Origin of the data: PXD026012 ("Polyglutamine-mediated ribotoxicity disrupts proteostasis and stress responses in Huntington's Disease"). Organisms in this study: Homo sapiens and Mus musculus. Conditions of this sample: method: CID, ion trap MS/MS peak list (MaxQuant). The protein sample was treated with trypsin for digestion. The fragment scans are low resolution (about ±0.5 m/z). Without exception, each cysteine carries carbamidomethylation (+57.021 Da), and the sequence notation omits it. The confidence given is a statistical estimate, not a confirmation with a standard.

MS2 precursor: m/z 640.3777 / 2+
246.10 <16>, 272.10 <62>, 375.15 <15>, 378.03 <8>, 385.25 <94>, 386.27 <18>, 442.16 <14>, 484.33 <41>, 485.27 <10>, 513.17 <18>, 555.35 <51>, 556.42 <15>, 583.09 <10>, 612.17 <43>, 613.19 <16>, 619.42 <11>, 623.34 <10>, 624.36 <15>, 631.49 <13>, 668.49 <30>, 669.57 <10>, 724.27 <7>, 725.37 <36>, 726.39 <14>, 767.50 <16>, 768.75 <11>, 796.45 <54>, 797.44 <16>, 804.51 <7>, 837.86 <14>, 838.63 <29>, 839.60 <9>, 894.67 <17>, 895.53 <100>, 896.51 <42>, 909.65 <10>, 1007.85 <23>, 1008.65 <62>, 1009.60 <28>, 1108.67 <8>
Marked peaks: 484.33 [b4], 485.27 [b4 13C], 513.17 [y4], 555.35 [b5], 556.42 [b5 13C], 612.17 [y5], 613.19 [y5 13C], 631.49 [p-H2O++], 668.49 [b6], 669.57 [b6 13C], 725.37 [y6], 726.39 [y6 13C], 767.50 [b7], 796.45 [y7], 797.44 [y7 13C], 909.65 [y8]
Top candidate: LTRIAIVNHDK, almost certain
Calculated monoisotopic mass: 1278.7408 Da
Precursor mass error: +0.0 ppm
Intensity explained: 38%
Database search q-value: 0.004